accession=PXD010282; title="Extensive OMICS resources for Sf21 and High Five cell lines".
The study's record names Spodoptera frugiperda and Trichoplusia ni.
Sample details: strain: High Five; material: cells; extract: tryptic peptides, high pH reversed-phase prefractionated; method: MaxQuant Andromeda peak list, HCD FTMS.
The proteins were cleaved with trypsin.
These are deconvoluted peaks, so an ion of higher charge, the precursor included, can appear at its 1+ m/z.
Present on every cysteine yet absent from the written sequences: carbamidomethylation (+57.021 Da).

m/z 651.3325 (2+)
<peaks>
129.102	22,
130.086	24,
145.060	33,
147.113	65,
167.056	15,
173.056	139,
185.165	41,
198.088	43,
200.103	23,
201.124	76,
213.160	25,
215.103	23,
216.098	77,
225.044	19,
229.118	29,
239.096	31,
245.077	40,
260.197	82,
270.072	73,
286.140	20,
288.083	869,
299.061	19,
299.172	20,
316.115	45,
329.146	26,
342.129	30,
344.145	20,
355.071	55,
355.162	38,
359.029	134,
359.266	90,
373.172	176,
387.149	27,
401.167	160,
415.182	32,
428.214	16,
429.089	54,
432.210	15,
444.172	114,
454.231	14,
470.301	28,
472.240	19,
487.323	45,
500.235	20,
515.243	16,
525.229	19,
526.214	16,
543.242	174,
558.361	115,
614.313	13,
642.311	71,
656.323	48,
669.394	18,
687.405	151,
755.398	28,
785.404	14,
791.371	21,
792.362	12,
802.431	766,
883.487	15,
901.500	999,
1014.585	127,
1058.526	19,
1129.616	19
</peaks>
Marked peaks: 147.11 = y1; 260.20 = y2; 359.27 = y3; 487.32 = y4; 558.36 = y5; 687.41 = y6; 802.43 = y7; 901.50 = y8; 1014.59 = y9; 1129.62 = y10; 173.06 = b2; 288.08 = b3; 401.17 = b4; 500.24 = b5; 129.10 = y1-18; 130.09 = y1-17; 470.30 = y4-17; 669.39 = y6-18; 785.40 = y7-17; 883.49 = y8-18; 270.07 = b3-18; 145.06 = a2; 373.17 = a4; 472.24 = a5; 185.17 = internal-IV-28; 200.10 = internal-AQ; 201.12 = internal-DI-28; 213.16 = internal-IV; 215.10 = internal-VD; 229.12 = internal-DI; 245.08 = internal-DE; 286.14 = internal-GDI; 299.17 = internal-AQV; 316.12 = internal-DEA; 329.15 = internal-EAQ; 344.15 = internal-VDE; 415.18 = internal-VDEA; 428.21 = internal-EAQV; 444.17 = internal-DEAQ
Putative peptide: DGDIVDEAQVLK
Estimated probability: 99%
Next best: none found
Molecular formula: C55H92N14O22
Monoisotopic mass: 1300.6511 Da
Precursor error: -0.5 ppm
Bond coverage: 10 of 11
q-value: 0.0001
Protein: rRNA biogenesis protein RRP5 (LOC113504910, A0A7E5WR43)
Protein positions: 342-353